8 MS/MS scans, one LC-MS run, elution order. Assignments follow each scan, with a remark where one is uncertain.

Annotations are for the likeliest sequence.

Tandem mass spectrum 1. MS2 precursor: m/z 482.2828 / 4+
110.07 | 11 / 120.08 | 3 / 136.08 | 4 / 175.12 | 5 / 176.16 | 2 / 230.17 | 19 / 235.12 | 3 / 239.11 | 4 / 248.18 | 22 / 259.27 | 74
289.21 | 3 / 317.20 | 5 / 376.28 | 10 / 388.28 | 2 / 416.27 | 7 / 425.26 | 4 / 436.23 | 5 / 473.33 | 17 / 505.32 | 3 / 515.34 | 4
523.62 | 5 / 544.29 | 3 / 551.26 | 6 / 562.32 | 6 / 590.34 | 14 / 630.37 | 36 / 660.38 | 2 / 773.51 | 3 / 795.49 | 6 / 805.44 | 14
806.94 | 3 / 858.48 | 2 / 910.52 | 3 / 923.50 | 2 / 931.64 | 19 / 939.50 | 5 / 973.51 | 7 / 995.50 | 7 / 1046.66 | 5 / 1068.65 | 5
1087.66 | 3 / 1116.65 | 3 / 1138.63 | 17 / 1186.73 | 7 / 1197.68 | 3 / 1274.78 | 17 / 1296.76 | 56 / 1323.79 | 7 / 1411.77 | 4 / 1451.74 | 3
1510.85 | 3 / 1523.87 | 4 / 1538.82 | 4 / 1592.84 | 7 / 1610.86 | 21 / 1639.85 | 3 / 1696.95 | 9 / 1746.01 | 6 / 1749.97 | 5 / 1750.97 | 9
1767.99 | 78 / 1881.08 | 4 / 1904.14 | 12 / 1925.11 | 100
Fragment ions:
230.17 → whole tag
289.21 → a1+
317.20 → b1+
376.28 → y1+
388.28 → a2+
416.27 → b2+
473.33 → y2+
515.34 → b3+
630.37 → b4+
858.48 → b6+
931.64 → y4+
1068.65 → y5+
1197.68 → y6+
1296.76 → y7+
1510.85 → y9+
Possible identities:
1. [+229.1629]-SVVDVEDTK[+229.1629]PK[+229.1629] plus a sodium ion in place of a proton (+21.982 Da), site not determined: probable, 90%
Species: Bacillus subtilis

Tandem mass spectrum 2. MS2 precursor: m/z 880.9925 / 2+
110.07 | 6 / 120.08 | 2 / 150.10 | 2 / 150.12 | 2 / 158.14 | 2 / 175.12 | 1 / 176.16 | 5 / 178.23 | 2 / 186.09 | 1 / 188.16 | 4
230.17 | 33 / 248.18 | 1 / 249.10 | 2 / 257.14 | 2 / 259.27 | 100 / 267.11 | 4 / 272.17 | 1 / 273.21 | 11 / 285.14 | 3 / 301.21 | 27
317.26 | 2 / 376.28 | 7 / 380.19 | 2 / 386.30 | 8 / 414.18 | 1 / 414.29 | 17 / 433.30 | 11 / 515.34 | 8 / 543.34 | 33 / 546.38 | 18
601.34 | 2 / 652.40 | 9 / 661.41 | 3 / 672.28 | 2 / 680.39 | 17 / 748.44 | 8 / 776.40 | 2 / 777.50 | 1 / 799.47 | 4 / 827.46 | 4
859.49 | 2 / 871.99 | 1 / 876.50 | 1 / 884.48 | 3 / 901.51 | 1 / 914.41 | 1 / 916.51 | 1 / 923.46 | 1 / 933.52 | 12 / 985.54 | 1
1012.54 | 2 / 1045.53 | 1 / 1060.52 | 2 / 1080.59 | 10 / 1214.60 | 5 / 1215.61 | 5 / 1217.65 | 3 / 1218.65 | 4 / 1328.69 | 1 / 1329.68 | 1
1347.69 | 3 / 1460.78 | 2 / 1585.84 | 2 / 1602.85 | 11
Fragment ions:
110.07 → H immonium
120.08 → F immonium
186.09 → internal-GQ
230.17 → whole tag
249.10 → internal-EH-H2O
257.14 → internal-HF-CO
267.11 → internal-EH
273.21 → a1+
285.14 → internal-HF
301.21 → b1+
376.28 → y1+
380.19 → internal-IEH
386.30 → a2+
414.18 → internal-EHF
414.29 → b2+
433.30 → y2+
515.34 → a3+
543.34 → b3+
546.38 → y3+
652.40 → a4+
661.41 → y4+
680.39 → b4+
748.44 → y5+
799.47 → a5+
827.46 → b5+
876.50 → y6+
884.48 → b6+
933.52 → y7+
1012.54 → b7+
1080.59 → y8+
1214.60 → b9+
1215.61 → b9+ 13C
1217.65 → y9+
1218.65 → y9+ 13C
1328.69 → y10-H2O+
Possible identities:
1. [+229.1629]-AIEHFGQSDLGK[+229.1629] via the M+1 peak: secure, 99%
Theoretical neutral mass: 1758.9670 Da
Bonds covered: 11 of 11
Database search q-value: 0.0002
Species: Bacillus subtilis

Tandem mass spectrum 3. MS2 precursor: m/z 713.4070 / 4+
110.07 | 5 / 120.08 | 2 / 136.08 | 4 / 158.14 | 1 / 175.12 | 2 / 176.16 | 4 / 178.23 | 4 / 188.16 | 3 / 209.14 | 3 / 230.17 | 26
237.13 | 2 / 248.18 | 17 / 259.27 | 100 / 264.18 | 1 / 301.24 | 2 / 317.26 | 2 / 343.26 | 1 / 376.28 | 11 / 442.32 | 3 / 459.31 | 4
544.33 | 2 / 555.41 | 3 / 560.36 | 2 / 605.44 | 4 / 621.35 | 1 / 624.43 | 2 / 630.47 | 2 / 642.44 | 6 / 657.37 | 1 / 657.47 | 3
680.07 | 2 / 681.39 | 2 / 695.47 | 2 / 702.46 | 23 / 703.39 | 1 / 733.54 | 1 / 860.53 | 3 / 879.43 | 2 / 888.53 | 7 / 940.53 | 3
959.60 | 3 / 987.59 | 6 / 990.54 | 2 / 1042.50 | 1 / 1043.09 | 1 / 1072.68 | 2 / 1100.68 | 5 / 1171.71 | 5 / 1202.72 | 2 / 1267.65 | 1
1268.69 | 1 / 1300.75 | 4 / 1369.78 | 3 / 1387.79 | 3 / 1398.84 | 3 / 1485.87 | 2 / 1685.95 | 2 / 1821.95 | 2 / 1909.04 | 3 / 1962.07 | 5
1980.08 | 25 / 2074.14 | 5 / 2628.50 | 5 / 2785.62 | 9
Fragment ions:
230.17 → whole tag
376.28 → y1+
459.31 → y2-CH4SO+
702.46 → b2+
860.53 → a4+
888.53 → b4+
959.60 → a5+
987.59 → b5+
1072.68 → a6+
1100.68 → b6+
1171.71 → b7+
1202.72 → y7-CH4SO+
1300.75 → b8+
1369.78 → b9-H2O+
1387.79 → b9+
1398.84 → y9-CH4SO+
1485.87 → y10-CH4SO+
1685.95 → y12-CH4SO+
Possible identities:
1. [+229.1629]-K[+229.1629]DGEVLAESPVAAK[+229.1629]EDM[+15.9949]K[+229.1629] via the M+1 peak: probable, 90%
Theoretical neutral mass: 2848.6027 Da
Bonds covered: 8 of 17
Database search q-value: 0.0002
Species: Bacillus subtilis

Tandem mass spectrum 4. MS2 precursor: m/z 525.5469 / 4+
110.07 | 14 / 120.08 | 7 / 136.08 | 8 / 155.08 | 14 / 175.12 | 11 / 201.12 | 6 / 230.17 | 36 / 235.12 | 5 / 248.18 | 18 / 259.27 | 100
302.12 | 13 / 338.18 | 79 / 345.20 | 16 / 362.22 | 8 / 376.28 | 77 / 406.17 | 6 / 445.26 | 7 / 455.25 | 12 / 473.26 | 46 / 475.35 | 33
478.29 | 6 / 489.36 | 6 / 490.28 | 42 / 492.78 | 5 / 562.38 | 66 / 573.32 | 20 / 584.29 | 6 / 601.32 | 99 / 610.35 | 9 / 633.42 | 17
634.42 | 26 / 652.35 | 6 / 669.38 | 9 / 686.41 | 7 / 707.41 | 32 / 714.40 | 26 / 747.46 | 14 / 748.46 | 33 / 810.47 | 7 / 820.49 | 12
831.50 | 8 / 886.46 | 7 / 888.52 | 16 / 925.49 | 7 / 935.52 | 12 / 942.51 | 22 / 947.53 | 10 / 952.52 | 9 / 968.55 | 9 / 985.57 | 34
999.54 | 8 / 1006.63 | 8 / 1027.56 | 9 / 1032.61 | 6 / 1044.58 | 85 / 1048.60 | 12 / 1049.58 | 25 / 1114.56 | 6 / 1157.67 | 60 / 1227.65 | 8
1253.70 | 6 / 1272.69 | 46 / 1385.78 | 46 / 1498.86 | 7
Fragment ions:
110.07 → H immonium
136.08 → Y immonium
175.12 → y1+
230.17 → whole tag
235.12 → internal-PH
338.18 → y2+
345.20 → b1+
445.26 → a2+
455.25 → b2-H2O+
473.26 → b2+
573.32 → a3+
584.29 → b3-NH3+
601.32 → b3+
610.35 → internal-HK[+229.1629]D
686.41 → a4+
707.41 → internal-PHK[+229.1629]D
714.40 → b4+
810.47 → y4+
925.49 → b6-NH3+
942.51 → b6+
947.53 → y5+
1027.56 → y6-NH3+
1044.58 → y6+
1157.67 → y7+
1272.69 → y8+
1385.78 → y9+
1498.86 → y10+
Possible identities:
1. [+229.1629]-DQQILDLPHK[+229.1629]DYR: secure, 99%
Theoretical neutral mass: 2098.1577 Da
Precursor mass error: +0.4 ppm
Bonds covered: 11 of 12
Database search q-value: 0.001
Species: Bacillus subtilis

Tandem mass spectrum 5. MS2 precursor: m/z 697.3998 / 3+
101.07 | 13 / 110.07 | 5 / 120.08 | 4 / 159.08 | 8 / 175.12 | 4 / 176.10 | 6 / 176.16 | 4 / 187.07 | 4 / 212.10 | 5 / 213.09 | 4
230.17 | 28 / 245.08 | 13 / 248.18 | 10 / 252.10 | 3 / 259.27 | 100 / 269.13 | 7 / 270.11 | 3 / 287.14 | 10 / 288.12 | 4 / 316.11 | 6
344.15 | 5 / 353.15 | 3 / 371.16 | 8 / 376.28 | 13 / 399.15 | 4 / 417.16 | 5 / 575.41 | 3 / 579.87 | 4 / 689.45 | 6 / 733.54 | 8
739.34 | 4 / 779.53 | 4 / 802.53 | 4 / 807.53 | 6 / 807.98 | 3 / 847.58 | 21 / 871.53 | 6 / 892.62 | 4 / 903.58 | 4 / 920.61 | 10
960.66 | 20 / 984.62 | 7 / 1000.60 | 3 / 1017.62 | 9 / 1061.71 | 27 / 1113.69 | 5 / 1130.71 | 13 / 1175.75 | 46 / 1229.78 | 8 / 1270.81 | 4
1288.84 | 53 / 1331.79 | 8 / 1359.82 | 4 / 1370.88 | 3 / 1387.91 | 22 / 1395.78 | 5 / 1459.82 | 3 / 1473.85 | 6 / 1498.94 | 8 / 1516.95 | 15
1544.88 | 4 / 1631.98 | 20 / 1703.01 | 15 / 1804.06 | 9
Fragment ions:
101.07 → Q immonium
159.08 → b2+
187.07 → internal-AD
230.17 → whole tag
245.08 → internal-DE
269.13 → b3-H2O+
270.11 → b3-NH3+
287.14 → b3+
288.12 → internal-TAD
316.11 → internal-ADE
344.15 → internal-DEV
371.16 → b4-NH3+
376.28 → y1+
417.16 → internal-TADE
579.87 → y6-NH3++
733.54 → y2+
807.98 → y10-NH3++
847.58 → y3+
960.66 → y4+
1061.71 → y5+
1175.75 → y6+
1288.84 → y7+
1370.88 → y8-NH3+
1387.91 → y8+
1498.94 → y9-H2O+
1516.95 → y9+
1631.98 → y10+
1703.01 → y11+
1804.06 → y12+
Possible identities:
1. TGQTADEVLNTLNK[+229.1629]K[+229.1629]: secure, 99%
Theoretical neutral mass: 2089.1785 Da
Precursor mass error: -0.4 ppm
Bonds covered: 13 of 14
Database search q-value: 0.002
Species: Bacillus subtilis

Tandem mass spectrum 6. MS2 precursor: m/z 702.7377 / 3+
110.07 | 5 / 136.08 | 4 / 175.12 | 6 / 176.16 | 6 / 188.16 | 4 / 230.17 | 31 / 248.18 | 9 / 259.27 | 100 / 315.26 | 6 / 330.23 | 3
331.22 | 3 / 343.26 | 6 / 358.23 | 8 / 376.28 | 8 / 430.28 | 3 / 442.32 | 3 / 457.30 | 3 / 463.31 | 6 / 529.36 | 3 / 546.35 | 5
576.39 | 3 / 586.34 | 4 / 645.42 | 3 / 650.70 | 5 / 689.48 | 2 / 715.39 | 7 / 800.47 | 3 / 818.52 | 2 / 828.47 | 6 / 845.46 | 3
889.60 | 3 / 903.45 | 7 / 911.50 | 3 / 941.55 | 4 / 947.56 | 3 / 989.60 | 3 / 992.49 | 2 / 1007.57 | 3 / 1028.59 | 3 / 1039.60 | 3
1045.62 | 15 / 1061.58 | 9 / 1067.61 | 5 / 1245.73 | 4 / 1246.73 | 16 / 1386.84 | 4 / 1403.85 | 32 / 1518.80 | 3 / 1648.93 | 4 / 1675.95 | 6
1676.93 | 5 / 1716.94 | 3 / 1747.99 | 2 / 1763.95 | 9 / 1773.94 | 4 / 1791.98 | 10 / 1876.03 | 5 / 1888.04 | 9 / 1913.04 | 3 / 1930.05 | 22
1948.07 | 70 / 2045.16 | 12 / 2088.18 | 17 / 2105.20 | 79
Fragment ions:
175.12 → y1+
230.17 → whole tag
315.26 → a1+
343.26 → b1+
430.28 → y4+
442.32 → b2+
529.36 → b3+
1028.59 → y7-NH3+
1045.62 → y7+
1061.58 → b8+
1648.93 → a11+
1676.93 → b11+
1763.95 → y14+
Possible identities:
1. [+229.1629]-IVSINPADK[+229.1629]EEVVGR with a sodium ion in place of a proton (+21.982 Da); the site is not settled: uncertain, 40%

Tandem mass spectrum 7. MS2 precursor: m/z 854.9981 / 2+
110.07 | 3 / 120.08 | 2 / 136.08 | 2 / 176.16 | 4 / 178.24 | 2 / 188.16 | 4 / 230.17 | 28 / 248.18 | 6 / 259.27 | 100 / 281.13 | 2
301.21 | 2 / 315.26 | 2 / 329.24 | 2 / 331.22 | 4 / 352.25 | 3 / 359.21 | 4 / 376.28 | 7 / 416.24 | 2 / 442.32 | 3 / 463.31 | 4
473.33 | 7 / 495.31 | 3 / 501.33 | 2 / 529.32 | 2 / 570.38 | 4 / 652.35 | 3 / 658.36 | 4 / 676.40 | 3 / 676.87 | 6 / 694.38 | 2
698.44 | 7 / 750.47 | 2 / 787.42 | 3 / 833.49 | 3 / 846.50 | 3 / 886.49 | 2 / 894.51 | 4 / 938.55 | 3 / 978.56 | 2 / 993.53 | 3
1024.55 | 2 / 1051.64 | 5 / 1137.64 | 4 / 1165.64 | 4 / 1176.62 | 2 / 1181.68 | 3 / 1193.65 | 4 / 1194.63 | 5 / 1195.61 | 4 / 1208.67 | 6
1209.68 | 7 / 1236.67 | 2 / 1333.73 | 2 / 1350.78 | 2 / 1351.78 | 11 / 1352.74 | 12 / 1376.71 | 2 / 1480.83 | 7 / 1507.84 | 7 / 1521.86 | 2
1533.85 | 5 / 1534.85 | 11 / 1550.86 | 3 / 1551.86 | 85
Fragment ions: no ion series assigned
Possible identities: no confident match

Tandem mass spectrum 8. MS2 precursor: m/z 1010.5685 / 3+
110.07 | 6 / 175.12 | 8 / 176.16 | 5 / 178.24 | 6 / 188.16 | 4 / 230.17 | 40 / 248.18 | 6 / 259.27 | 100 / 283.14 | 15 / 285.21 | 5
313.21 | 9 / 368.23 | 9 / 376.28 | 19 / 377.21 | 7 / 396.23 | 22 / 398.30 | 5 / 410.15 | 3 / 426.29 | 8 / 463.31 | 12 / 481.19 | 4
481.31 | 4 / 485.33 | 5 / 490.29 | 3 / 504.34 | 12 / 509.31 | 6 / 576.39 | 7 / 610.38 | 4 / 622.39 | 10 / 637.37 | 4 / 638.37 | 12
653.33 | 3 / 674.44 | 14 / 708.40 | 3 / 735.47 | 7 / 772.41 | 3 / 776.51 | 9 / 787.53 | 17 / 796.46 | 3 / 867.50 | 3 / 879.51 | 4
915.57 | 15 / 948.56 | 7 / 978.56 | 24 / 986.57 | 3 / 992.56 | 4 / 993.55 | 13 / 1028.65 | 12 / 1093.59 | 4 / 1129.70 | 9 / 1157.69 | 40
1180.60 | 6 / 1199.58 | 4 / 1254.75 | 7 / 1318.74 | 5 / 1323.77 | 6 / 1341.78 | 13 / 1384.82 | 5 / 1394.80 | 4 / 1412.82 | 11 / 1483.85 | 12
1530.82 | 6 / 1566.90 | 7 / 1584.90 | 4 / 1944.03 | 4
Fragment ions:
230.17 → whole tag
376.28 → y1+
504.34 → y2+
674.44 → y4+
787.53 → y5+
915.57 → b4+
1028.65 → b5+
1129.70 → a6+
1157.69 → b6+
1254.75 → b7+
1323.77 → b8-H2O+
1341.78 → b8+
1384.82 → a9+
1394.80 → b9-H2O+
1412.82 → b9+
1483.85 → b10+
1566.90 → b11-H2O+
1584.90 → b11+
1944.03 → b14+
Possible identities:
1. [+229.1629]-AK[+229.1629]QELEPSAATTEEAN[+0.9840]ILGIQK[+229.1629]: favoured, 65%
2. [+229.1629]-AK[+229.1629]QELEPSAATTEEANILGIQK[+229.1629] via the M+1 peak: outside chance, 25%
Species: Bacillus subtilis

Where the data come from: Sample from Bacillus subtilis PY79. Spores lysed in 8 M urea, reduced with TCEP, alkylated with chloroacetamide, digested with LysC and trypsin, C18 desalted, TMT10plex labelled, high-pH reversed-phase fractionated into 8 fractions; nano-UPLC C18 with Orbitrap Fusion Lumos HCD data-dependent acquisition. The sample: strain: PY79; material: mature spores; extract: high pH reversed-phase peptide fraction; fraction: 4. Proteins were proteolysed with trypsin.